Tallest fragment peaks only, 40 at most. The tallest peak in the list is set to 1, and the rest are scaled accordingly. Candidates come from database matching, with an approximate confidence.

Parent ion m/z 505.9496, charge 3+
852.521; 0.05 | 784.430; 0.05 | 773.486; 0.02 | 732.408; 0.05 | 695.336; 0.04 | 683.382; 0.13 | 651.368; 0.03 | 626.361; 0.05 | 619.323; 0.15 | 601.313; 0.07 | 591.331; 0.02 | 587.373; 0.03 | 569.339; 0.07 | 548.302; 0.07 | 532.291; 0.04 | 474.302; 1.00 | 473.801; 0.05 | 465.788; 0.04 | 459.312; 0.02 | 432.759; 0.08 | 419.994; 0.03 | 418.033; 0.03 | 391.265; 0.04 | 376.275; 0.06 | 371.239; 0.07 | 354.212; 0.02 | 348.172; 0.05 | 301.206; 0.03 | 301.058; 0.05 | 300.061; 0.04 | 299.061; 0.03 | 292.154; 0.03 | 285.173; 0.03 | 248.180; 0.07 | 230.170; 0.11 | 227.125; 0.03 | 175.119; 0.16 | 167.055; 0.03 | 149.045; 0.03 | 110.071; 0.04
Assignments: {"y1 +R": 175.119, "y3 +PV": 371.239, "y5 +PT": 569.339, "y5(2+)": 285.173, "y6 +G": 626.361, "y7 +G": 683.382, "y8 +T": 784.430, "b4": 532.291, "b5 +S": 619.323, "b6 +L": 732.408, "y3-17": 354.212, "b5-18": 601.313, "a5": 591.331, "cleaved tag": 230.170}
Candidate: (+229.16)-GSGTSLTGGPTPVR (0.99)
Molecular formula: C61[13C]4H111N18[15N]O22
Calculated monoisotopic mass: 1514.8256 Da
Precursor error: +0.9 ppm
Cleavages seen: 8 of 13
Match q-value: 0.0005
Neutral mass: 1514.827 Da
Residues the ladder does not order: G1-T4, P10-T11, P12-V13

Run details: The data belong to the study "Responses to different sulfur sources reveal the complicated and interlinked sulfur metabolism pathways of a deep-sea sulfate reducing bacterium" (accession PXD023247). The sample under study is from Oceanidesulfovibrio marinus. Recorded for this sample: run type: fraction series; strain: CS1; material: cells. Proteins were subjected to digestion with trypsin. The mass spectrometer used was Q Exactive Plus, with HCD as the fragmentation method.